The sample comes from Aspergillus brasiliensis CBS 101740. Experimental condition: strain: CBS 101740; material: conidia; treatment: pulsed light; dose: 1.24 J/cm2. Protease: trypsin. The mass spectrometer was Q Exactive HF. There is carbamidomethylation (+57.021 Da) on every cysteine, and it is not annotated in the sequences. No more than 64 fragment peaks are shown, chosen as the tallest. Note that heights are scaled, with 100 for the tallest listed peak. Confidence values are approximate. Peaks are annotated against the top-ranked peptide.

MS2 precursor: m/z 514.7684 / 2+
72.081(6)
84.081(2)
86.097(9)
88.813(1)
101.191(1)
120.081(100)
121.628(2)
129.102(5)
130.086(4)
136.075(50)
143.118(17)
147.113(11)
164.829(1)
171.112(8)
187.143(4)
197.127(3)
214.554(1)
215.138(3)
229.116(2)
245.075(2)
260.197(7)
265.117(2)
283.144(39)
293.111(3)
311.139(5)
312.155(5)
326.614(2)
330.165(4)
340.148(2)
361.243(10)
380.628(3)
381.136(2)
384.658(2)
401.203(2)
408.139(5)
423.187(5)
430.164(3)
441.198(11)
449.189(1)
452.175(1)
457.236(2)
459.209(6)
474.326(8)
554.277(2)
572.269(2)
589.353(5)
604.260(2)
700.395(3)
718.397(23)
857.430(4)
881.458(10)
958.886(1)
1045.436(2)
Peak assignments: y(1) (147.113) | y(2) (260.197) | y(3) (361.243) | y(4) (474.326) | y(5) (589.353) | y(6) (718.397) | y(7) (881.458) | b(2) (311.139) | y(1)-H2O (129.102) | y(1)-NH3 (130.086) | y(6)-H2O (700.395) | a(2) (283.144) | int. IT-CO (187.143) | int. IT-H2O (197.127) | int. IT (215.138) | int. DI (229.116) | int. ED (245.075) | int. YE-CO (265.117) | int. YE (293.111) | int. DIT-H2O (312.155) | int. DIT (330.165) | int. YED (408.139) | int. EDIT (459.209) | K-NH3 immonium (84.081) | L/I immonium (86.097) | F immonium (120.081) | Y immonium (136.075)
Candidate sequences:
  FYEDITIK - 0.99
Chemical formula: C49H73N9O15 | Monoisotopic mass: 1027.5226 Da | Error: -0.4 ppm | Intensity explained: 79% | Backbone bonds with an ion: 7 of 7 | Observed mass: 1027.522 Da